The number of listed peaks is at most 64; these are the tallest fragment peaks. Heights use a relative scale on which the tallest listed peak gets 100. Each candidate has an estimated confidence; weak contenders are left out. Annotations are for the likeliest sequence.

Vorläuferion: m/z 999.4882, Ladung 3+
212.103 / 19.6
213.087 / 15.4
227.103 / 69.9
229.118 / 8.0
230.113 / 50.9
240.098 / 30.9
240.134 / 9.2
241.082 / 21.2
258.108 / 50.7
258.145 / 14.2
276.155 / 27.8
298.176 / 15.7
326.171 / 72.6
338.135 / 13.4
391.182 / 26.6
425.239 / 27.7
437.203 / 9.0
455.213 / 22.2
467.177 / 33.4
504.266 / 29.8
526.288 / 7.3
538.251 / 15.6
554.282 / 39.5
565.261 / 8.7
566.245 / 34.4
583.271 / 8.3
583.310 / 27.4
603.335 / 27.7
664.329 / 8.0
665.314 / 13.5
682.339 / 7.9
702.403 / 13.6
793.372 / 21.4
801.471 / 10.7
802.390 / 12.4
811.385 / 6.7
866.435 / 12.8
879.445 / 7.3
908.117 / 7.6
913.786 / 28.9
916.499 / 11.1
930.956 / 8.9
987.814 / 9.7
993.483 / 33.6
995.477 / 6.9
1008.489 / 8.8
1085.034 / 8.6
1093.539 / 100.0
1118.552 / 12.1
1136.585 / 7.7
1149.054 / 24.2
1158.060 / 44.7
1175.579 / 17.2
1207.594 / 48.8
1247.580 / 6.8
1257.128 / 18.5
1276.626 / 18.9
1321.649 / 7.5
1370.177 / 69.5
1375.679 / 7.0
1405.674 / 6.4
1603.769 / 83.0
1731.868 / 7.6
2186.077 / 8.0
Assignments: y_2 at 276.16; y_3 at 391.18; y_4 at 504.27; y_5 at 603.34; y_6 at 702.40; y_7 at 801.47; y_8 at 916.50; y_10 at 1118.55; y_11 at 1175.58; y_12 at 1276.63; y_13 at 1405.67; y_15 at 1603.77; y_15^2 at 802.39; y_16 at 1731.87; y_16^2 at 866.44; y_17^2 at 930.96; y_18^2 at 995.48; y_20 at 2186.08; y_20^2 at 1093.54; y_21^2 at 1158.06; y_22^2 at 1207.59; y_23^2 at 1257.13; y_24^2 at 1321.65; y_25^2 at 1370.18; y_25^3 at 913.79; b_2 at 258.11; b_5 at 583.27; b_6 at 682.34; b_7 at 811.39; y_2-18 at 258.15; y_20-17^2 at 1085.03; y_21-18^2 at 1149.05; b_2-18 at 240.10; b_2-17 at 241.08; b_3-17 at 338.14; b_4-17 at 467.18; b_5-18 at 565.26; b_5-17 at 566.25; b_6-18 at 664.33; b_6-17 at 665.31; b_7-18 at 793.37; b_11-18 at 1247.58; b_12-18 at 1375.68; a_2 at 230.11; precursor-18^3 at 993.48; int EP at 227.10; int EV at 229.12; int PEV at 326.17; int PEVV at 425.24; int EPEV at 455.21; int PEVVE at 554.28; int PVEEK at 583.31
Likeliest peptide: QEPEVVEPVEEKPTETGSDDVVVIDEK
Assignment confidence: 0.99
Molecular formula: C128H206N30O52 | Calculated mass: 2995.4397 Da | Share of listed intensity explained: 91% | Protein's organism: Caenorhabditis elegans | Neutral mass: 2995.443 Da | Specificity: one end was not made by the enzyme | Order not fixed by the main ion series: Q1-E2, P8-V9, P13-T14, S18-D19, E26-K27

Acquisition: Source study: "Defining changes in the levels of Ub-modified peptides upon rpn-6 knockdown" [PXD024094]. The sample was taken from Caenorhabditis elegans. Study of how proteasome loss changes ubiquitinated peptides in young adult Caenorhabditis elegans. Day-5 adult worms were fed control vector RNAi or rpn-6 RNAi, and diGly-modified peptides were enriched and quantified label-free. Recorded for this sample: material: whole worms; genotype: wild type; time: day 5 of adulthood; extract: diGly (K-ε-GG) peptide enrichment; treatment: vector RNAi (control). The peptides come from proteins digested with trypsin. The spectra come from Q Exactive HF, and fragmentation was by HCD.